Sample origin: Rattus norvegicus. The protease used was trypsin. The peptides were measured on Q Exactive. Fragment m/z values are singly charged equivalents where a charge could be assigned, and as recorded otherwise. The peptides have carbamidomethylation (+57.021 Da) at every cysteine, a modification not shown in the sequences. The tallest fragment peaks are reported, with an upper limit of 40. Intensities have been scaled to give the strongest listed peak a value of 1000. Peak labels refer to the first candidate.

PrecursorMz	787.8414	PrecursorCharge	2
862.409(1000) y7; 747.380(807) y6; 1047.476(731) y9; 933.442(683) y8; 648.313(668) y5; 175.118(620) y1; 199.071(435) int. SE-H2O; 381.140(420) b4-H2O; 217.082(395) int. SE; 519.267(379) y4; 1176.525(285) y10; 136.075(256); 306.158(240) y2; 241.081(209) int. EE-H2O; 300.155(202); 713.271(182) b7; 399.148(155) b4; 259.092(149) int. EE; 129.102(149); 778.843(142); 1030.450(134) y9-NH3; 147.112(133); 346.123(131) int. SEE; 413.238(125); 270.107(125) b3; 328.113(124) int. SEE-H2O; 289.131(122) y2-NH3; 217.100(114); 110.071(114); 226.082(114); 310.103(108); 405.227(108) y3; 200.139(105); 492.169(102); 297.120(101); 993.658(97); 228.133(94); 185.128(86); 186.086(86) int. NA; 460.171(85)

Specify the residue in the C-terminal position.
That is arginine (R).

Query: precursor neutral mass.
1573.668 Da [(m/z − 1.00728) × 2].

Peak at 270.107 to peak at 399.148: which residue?
Difference 129.041, in line with glutamate (E) (residue mass 129.043).

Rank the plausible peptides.
(pyro)-QASEENADVENVMR
Conf.: 0.99

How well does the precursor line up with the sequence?
The calculated m/z is 787.8412, so the error is +0.3 ppm.

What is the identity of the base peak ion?
The signal at m/z 862.409 corresponds to y7, namely the last 7 residues (DVENVMR), charge 1+.